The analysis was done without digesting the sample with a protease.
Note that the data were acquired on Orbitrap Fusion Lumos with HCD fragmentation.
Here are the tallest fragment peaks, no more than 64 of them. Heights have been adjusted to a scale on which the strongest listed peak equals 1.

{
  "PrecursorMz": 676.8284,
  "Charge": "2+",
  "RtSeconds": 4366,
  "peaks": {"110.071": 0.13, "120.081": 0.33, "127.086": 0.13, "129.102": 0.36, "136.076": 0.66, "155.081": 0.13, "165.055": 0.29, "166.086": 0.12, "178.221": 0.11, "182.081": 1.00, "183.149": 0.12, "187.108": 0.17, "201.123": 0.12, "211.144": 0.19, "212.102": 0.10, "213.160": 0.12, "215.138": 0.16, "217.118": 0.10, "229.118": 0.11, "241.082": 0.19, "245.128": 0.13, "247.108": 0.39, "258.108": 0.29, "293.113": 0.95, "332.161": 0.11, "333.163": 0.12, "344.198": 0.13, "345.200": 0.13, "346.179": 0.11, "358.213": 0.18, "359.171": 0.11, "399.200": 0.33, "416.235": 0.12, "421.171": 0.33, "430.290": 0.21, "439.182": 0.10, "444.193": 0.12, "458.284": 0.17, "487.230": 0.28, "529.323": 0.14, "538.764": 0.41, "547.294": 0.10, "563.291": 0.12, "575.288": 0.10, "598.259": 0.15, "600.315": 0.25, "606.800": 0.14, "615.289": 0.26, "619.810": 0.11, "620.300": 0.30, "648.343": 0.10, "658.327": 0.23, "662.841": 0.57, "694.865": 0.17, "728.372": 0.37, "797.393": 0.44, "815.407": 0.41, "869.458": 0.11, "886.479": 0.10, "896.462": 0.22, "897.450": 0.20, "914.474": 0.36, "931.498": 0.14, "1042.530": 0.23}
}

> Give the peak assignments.
120.081 [imm. F] | 136.076 [imm. Y] | 182.081 [y1] | 183.149 [a2] | 187.108 [int. SV] | 211.144 [b2] | 212.102 [int. PN] | 258.108 [int. QE] | 293.113 [y2-H2O] | 359.171 [int. PNF] | 421.171 [y3-H2O] | 439.182 [y3] | 487.230 [int. PNFQ] | 600.315 [b5] | 615.289 [int. PNFQQ] | 728.372 [b6] | 797.393 [b7-H2O] | 815.407 [b7] | 886.479 [a8] | 896.462 [b8-H2O] | 897.450 [b8-NH3] | 914.474 [b8] | 1042.530 [b9]

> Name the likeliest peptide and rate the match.
LPNFQQSVQEY [very strong]

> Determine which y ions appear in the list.
y1 and y3.

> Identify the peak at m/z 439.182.
m/z: 439.182 | Ion: y3 | Description: the last 3 residues (QEY), charge 1+

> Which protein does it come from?
Zinc phosphodiesterase ELAC protein 2 (ELAC2, Q9BQ52), residues 453 to 463.

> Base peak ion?
Ion: y1. m/z: 182.081. Corresponds to the last residue (Y), charge 1+.